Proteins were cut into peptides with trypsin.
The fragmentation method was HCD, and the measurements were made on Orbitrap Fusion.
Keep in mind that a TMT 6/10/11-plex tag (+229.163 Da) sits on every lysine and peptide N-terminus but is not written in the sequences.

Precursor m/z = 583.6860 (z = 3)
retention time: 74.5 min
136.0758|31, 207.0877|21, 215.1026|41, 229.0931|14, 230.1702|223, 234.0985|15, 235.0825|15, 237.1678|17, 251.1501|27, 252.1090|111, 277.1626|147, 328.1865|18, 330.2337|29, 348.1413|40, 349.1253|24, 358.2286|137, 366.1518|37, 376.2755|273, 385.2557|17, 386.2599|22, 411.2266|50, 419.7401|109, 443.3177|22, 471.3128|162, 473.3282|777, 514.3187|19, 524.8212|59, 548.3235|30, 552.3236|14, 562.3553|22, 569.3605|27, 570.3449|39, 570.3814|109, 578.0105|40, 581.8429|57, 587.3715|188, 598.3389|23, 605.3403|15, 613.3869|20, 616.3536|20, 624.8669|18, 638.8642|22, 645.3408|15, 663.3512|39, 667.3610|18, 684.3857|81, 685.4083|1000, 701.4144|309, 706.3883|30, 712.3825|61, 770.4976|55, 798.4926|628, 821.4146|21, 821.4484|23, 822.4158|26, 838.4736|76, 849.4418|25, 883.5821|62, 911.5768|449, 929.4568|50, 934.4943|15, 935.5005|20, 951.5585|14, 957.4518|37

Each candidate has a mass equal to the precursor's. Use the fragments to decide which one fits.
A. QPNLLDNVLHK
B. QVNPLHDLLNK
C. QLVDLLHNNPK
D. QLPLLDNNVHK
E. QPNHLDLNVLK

C
The b and y ion matches total 2 for A, 2 for B, 17 for C, 3 for D and 4 for E.

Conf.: confident
Fragment ions: 376.2755 = y1, 473.3282 = y2, 237.1678 = y2++, 587.3715 = y3, 701.4144 = y4, 838.4736 = y5, 419.7401 = y5++, 951.5585 = y6, 358.2286 = b1, 471.3128 = b2, 570.3814 = b3, 685.4083 = b4, 798.4926 = b5, 911.5768 = b6, 524.8212 = b7++, 581.8429 = b8++, 638.8642 = b9++, 569.3605 = y3-H2O, 570.3449 = y3-NH3, 684.3857 = y4-NH3, 821.4484 = y5-NH3, 411.2266 = y5-NH3++, 330.2337 = a1, 443.3177 = a2, 770.4976 = a5, 883.5821 = a6, 578.0105 = parent-NH3+++, 215.1026 = internal VD, 229.0931 = internal NN, 251.1501 = internal LH, 252.1090 = internal HN, 328.1865 = internal LVD, 366.1518 = internal HNN, 230.1702 = cleaved tag